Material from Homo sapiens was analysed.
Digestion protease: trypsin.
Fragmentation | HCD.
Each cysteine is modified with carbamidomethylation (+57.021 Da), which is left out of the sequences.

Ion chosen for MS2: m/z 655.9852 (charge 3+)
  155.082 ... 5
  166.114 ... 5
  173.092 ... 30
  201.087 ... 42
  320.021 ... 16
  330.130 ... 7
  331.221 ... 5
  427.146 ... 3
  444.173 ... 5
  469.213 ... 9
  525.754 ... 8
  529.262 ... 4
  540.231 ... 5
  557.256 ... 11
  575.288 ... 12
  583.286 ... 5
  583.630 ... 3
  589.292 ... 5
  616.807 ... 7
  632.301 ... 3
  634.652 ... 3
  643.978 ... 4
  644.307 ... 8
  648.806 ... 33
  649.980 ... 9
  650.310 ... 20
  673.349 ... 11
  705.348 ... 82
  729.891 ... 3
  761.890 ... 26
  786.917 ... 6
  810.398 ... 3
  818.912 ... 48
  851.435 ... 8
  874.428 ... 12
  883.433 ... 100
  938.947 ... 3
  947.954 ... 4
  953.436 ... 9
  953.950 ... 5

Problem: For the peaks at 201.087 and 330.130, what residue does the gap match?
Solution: The separation is 129.043, consistent with glutamate (E) at residue mass 129.043.

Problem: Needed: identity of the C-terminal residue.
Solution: It is arginine (R).

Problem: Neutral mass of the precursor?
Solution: That works out to 1964.934 Da: (m/z − 1.00728) × 3.

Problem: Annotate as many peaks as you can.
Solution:
m/z 331.221: y2 +RR
m/z 166.114: y2++
m/z 469.213: y8++
m/z 525.754: y9++ +L
m/z 575.288: y10++ +V
m/z 648.806: y11++ +M[+15.9949]
m/z 705.348: y12++ +L
m/z 761.890: y13++ +L
m/z 818.912: y14++ +N
m/z 883.433: y15++ +E
m/z 589.292: y15+++
m/z 947.954: y16++ +E
m/z 632.301: y16+++
m/z 201.087: b2 +AE
m/z 330.130: b3 +E
m/z 444.173: b4 +N
m/z 557.256: b5 +L
m/z 616.807: y11-CH4SO++
m/z 673.349: y12-CH4SO++
m/z 729.891: y13-CH4SO++
m/z 786.917: y14-CH4SO++
m/z 810.398: y14-NH3++
m/z 851.435: y15-CH4SO++
m/z 874.428: y15-H2O++
m/z 938.947: y16-H2O++
m/z 427.146: b4-NH3
m/z 540.231: b5-NH3
m/z 173.092: a2
m/z 529.262: a5
m/z 634.652: precursor-CH4SO+++
m/z 649.980: precursor-H2O+++
m/z 650.310: precursor-NH3+++

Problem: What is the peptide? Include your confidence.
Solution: AEENLLM[+15.9949]VLGTDMSDRR
Match confidence: 99%